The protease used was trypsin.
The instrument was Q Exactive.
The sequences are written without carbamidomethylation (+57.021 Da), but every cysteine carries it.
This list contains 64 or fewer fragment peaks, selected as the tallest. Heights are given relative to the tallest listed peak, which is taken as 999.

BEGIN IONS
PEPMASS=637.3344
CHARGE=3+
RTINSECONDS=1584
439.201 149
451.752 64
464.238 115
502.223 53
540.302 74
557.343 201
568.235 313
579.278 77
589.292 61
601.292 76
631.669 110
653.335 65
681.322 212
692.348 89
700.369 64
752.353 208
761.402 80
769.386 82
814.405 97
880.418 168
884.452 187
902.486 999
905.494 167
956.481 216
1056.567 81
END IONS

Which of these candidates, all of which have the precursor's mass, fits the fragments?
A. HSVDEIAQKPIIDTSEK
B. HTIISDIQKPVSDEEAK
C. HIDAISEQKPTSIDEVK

Answer: A

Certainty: 0.99
Annotation: 902.486 y8 | 568.235 b5 | 681.322 b6 | 752.353 b7 | 880.418 b8 | 439.201 b4 | 464.238 y4 | 631.669 precursor-NH3(3+) | 692.348 y6 | 540.302 int PIIDT | 451.752 y8(2+)